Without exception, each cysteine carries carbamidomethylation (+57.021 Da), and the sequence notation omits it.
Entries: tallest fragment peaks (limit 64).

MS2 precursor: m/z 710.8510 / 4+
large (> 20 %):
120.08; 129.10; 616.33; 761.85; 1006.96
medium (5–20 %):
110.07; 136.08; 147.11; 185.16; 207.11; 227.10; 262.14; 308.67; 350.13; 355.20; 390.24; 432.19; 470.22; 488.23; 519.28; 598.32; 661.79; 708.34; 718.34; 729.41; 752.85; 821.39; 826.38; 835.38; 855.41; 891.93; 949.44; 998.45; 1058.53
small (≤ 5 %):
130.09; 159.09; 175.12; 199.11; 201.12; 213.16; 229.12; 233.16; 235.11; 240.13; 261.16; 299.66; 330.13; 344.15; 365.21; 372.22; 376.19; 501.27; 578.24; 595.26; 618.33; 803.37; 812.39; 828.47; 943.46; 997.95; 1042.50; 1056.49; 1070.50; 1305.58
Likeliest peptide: KGMDYLFSQHDLSFLDDVIPEKDK - 0.99
Mods: none | Elemental formula: C128H194N30O41S | Calculated mass: 2839.3738 Da | Mass error: +0.4 ppm | Explained intensity: 92% | Backbone bonds with an ion: 18 of 23 | Organism: Mus musculus | Measured neutral mass: 2839.375 Da | Order taken from the database: K1-D4, S8-Q9, H10-D11
Ion assignments: y1+ = 147.11; y2+ = 262.14; y3+ = 390.24; y4+ = 519.28; y5+ = 616.33; y5++ = 308.67; y6+ = 729.41; y6++ = 365.21; y7+ = 828.47; y9+ = 1058.53; b4+ = 432.19; b5+ = 595.26; b6+ = 708.34; b7+ = 855.41; b9+ = 1070.50; b11++ = 661.79; b12++ = 718.34; b13++ = 761.85; b14++ = 835.38; b15++ = 891.93; b16++ = 949.44; b17++ = 1006.96; b18++ = 1056.49; y1-H2O+ = 129.10; y1-NH3+ = 130.09; y3-H2O+ = 372.22; y4-H2O+ = 501.27; y5-H2O+ = 598.32; y5-H2O++ = 299.66; b13-H2O++ = 752.85; b14-H2O++ = 826.38; b17-H2O++ = 997.95; b17-NH3++ = 998.45; a9+ = 1042.50; int VI-CO = 185.16; int PE-CO = 199.11; int LS = 201.12; int FS-CO = 207.11; int VI = 213.16; int PE = 227.10; int DL = 229.12; int LF-CO = 233.16; int FS = 235.11; int LF = 261.16; int DDV = 330.13; int LDD = 344.15; int PEK = 355.20; int FLD = 376.19; int PEKD = 470.22; immonium H = 110.07; immonium F = 120.08; immonium Y = 136.08

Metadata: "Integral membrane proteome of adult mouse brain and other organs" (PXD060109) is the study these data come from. Biological source: Mus musculus. Experimental condition: genotype: wild type; material: kidney; extract: integral membrane fraction (carbonate-extracted); time: adult. For digestion, trypsin was used.